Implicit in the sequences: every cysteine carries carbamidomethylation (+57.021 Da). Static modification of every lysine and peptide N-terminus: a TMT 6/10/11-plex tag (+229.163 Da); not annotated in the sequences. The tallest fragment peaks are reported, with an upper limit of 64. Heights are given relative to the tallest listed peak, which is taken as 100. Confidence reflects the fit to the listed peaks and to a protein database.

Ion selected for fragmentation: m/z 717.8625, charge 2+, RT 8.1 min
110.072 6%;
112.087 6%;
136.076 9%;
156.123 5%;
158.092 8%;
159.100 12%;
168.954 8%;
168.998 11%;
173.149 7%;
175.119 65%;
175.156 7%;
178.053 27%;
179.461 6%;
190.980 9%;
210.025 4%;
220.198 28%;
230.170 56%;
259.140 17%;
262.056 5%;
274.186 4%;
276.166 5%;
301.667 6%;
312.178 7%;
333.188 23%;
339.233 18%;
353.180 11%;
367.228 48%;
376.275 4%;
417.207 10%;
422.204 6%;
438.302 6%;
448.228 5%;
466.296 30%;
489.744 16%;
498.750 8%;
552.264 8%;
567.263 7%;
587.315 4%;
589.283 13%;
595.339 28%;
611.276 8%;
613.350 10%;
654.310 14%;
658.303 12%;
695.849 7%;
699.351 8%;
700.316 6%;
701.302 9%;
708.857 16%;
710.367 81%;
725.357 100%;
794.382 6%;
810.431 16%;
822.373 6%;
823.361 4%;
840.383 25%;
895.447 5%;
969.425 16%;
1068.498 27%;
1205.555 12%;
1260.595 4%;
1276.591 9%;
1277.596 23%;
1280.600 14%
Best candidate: HVEN(deam)GQTYTR
Reliability: 0.99
Alternatives: nothing close
Matched intensity: 62% | Backbone bonds with an ion: 8 of 9
Peak annotations:
110.072,imm H
112.087,imm R-17
136.076,imm Y
158.092,y1-17
175.119,y1
230.170,intact tag
259.140,y2-17
276.166,y2
339.233,a1
367.228,b1
422.204,y3-17
438.302,a2
448.228,b6(2+)
466.296,b2
489.744,b7-18(2+)
498.750,b7(2+)
595.339,b3
708.857,p-18(2+)
710.367,b4
725.357,y6
822.373,y7-18
823.361,y7-17
840.383,y7
895.447,b6
969.425,y8
1068.498,y9
1260.595,b9

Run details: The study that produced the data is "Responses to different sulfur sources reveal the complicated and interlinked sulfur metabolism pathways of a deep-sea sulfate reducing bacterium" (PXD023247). The biological material was derived from Oceanidesulfovibrio marinus. The sample: run type: fraction series; strain: CS1; material: cells. Proteolysis: trypsin. Fragment spectra were generated by HCD and measured on Q Exactive Plus.